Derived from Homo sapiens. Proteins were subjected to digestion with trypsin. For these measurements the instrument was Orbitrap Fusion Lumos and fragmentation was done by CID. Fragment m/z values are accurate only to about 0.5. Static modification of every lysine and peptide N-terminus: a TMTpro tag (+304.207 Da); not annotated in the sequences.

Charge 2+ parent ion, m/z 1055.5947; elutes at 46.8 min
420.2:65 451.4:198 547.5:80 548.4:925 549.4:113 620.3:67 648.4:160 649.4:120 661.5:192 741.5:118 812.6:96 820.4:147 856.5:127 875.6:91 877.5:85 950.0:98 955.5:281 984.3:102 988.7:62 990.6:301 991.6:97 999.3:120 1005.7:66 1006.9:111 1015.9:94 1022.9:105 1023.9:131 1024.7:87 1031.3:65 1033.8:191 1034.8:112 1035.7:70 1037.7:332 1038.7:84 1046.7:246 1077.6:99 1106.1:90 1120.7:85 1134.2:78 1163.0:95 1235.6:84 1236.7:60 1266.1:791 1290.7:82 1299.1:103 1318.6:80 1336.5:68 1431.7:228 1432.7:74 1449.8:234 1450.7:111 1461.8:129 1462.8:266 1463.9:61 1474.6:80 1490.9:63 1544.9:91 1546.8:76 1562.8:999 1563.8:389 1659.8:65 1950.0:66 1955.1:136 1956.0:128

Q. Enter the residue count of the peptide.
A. Peptide length = 15 residues.

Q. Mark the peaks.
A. 420.2 = b1 | 451.4 = y1 | 548.4 = y2 | 549.4 = y2 13C | 620.3 = b3 | 661.5 = y3 | 820.4 = b5 | 875.6 = y5 | 877.5 = b6 | 990.6 = b7 | 991.6 = b7 13C | 1033.8 = y7 | 1034.8 = y7 13C | 1046.7 = precursor-H2O^2 | 1077.6 = b8 | 1120.7 = y8 | 1235.6 = b10 | 1236.7 = b10 13C | 1290.7 = y10 | 1318.6 = b11-H2O | 1336.5 = b11 | 1431.7 = b12-H2O | 1432.7 = b12-H2O 13C | 1449.8 = b12 | 1450.7 = b12 13C | 1490.9 = y12 | 1544.9 = b13-H2O | 1562.8 = b13 | 1563.8 = b13 13C | 1659.8 = b14

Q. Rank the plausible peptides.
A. DAEAEGLSGTTLLPK
Posterior probability: 99%